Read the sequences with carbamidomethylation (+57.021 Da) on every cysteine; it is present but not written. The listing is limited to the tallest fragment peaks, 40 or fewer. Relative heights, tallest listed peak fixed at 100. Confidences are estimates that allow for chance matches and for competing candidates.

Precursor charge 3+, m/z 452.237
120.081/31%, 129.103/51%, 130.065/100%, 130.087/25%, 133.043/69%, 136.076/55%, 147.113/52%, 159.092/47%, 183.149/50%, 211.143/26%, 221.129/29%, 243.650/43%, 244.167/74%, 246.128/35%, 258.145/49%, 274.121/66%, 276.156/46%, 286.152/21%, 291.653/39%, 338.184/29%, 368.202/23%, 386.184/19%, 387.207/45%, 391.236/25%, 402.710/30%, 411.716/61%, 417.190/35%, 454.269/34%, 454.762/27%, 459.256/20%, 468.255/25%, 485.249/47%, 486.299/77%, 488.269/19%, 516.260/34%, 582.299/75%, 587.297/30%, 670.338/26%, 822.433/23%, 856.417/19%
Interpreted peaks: y6 = 582.299; imm C(cam) = 133.043; b2 = 274.121; y1 = 147.113; y1-18 = 129.103; y5 = 485.249; imm W = 159.092; b3 = 387.207; y6^2+ = 291.653; a2 = 246.128; y1-17 = 130.087
Likeliest peptide: ICIIWSPGGSHK
Confidence: good
Modified residues: only the fixed ones
Formula: C61H95N17O16S
Theoretical neutral mass: 1353.6863 Da
Bond coverage: 5 of 11
From protein: DNA, SC012 (AO090012000067, Q2UDR2)
Location: 79-90
Taxon: Aspergillus oryzae
Order not fixed by the main ion series: I1-C2, I4-S6, G8-H11

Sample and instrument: Organisms in this study: Lathyrus oleraceus and Aspergillus oryzae RIB40. The sample: material: aqueous extract of colonized pea; time: 7 days; medium: whole yellow pea (solid-state fermentation). The protease here was trypsin. Acquisition was done on Orbitrap Exploris 480.